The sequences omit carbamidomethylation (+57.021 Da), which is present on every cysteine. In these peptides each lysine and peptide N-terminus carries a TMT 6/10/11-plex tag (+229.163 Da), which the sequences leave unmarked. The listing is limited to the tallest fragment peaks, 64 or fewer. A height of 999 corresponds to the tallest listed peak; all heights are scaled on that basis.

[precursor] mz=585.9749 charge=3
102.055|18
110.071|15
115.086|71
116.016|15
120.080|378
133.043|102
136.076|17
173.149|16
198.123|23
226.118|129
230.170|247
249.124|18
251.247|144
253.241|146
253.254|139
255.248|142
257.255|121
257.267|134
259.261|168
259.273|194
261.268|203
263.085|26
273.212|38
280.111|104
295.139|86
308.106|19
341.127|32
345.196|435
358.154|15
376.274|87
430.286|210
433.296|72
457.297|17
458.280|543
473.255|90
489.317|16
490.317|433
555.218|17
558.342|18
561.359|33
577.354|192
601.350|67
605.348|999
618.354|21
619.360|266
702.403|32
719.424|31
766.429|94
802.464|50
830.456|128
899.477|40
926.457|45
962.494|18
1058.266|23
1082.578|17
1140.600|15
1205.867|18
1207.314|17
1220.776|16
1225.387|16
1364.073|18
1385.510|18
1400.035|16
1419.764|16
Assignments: 102.055 immonium E, 120.080 immonium F, 133.043 immonium C(cam), 198.123 PQ-28 internal, 226.118 PQ internal, 230.170 whole tag, 280.111 CF-28 internal, 308.106 CF internal, 345.196 b1, 376.274 y1, 430.286 a2, 433.296 y2, 458.280 b2, 490.317 y3, 577.354 a3, 601.350 y4-18, 605.348 b3, 619.360 y4, 702.403 b4, 766.429 y5, 802.464 a5, 830.456 b5, 926.457 y6
Hits:
- DIFPQCFEGGK [very high]
Modifications: only the fixed ones
Formula: C74[13C]8H124N16[15N]2O22S
Intensity explained: 68%
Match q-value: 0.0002

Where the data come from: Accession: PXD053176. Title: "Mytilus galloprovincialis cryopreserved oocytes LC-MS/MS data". Source organism: Mytilus galloprovincialis. Digestion: trypsin. Recorded on LTQ Orbitrap Elite.